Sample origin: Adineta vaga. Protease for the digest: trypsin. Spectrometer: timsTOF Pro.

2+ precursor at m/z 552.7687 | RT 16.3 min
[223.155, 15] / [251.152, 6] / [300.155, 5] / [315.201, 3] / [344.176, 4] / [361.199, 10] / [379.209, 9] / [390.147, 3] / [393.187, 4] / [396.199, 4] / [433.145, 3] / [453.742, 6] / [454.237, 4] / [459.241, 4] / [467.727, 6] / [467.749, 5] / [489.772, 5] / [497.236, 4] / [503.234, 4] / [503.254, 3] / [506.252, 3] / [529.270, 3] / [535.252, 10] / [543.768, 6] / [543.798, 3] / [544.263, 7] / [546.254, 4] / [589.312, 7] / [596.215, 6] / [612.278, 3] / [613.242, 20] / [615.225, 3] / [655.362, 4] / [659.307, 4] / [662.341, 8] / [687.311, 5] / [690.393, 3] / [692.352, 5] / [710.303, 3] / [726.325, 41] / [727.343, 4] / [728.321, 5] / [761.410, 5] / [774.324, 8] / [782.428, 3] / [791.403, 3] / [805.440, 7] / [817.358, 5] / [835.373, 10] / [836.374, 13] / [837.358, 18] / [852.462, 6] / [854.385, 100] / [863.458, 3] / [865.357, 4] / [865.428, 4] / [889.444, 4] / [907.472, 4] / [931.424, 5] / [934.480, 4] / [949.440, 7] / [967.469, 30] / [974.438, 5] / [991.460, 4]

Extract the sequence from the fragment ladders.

Charge 2+ and m/z 552.7687 put the neutral mass of the precursor at 1103.523 Da.

y series, read from the C-terminus, starting from water plus a proton (19.018):
y(n) 613.242: +594.224 = a stretch that the mass alone does not identify
y(n) 726.325: +113.083 = L/I
y(n) 854.385: +128.060 = Q
y(n) 967.469: +113.084 = L/I
Taking the last y ion from MH+ leaves 137.06 = H

b series, N-terminal end first, starting from the mass of a proton (1.007):
b2 251.152: +250.145 = possibly H + L/I
b3 379.209: +128.057 = Q
b5 655.362: +276.153 = possibly L/I + Y
(MH+ - H2O) less the final b ion: 431.16 = a stretch that the mass alone does not identify

Across the two ladders, b 655.362 to the complement of y 613.242: 163.07 = Y

What the steps support is HLQLY<gap 431.16>; they leave the rest open. Each L may be isoleucine.

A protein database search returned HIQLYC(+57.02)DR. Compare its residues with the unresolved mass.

C(+57.02)DR accounts for the 431.16 gap (calc. 431.159).
Calculated mass 1103.518 Da; observed 1103.523 Da.

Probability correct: 0.99
Identified fragments:
223.155,a2+
251.152,b2+
361.199,b3-H2O+
379.209,b3+
543.768,p-H2O++
596.215,y4-NH3+
613.242,y4+
655.362,b5+
726.325,y5+
836.374,y6-H2O+
837.358,y6-NH3+
854.385,y6+
967.469,y7+